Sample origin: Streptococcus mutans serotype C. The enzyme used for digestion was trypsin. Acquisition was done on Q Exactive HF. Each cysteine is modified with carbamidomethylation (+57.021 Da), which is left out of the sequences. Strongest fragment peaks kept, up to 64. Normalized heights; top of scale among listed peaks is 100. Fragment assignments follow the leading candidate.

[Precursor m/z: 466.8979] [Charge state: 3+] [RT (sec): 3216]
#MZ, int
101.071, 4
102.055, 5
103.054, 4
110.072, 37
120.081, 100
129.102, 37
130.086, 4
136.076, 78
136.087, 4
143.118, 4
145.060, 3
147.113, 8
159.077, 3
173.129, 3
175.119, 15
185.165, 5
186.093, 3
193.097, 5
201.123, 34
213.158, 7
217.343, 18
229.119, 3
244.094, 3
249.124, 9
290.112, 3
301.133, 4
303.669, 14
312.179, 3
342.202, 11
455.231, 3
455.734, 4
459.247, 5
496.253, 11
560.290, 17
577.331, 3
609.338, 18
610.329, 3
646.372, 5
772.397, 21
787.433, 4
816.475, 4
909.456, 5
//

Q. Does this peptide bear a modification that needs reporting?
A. Modifications to report: none.

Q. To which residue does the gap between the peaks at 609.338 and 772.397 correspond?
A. The peaks are 163.059 apart, matching tyrosine (Y) with residue mass 163.063.

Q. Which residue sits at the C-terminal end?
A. Residue: arginine (R).

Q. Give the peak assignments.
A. 175.119: y(1) | 496.253: y(4) | 609.338: y(5) | 772.397: y(6) | 909.456: y(7) | 455.231: y(7)++ | 249.124: a(2) | 173.129: internal LS-CO | 201.123: internal LS | 244.094: internal EN | 102.055: imm(E) | 110.072: imm(H) | 120.081: imm(F) | 136.076: imm(Y)

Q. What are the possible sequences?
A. FENVHYLSFSR (99%)

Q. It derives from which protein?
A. Glycosyltransferase family 2 protein (IGS65_003960, I6L8M3), residues 61 to 71 (not unique: other genes encoding it, 1).

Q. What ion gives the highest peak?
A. m/z 120.081 = imm(F); the immonium ion of phenylalanine.

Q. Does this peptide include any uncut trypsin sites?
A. No missed cleavages.

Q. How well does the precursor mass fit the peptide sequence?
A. A theoretical m/z of 466.8982 puts the error at -0.7 ppm.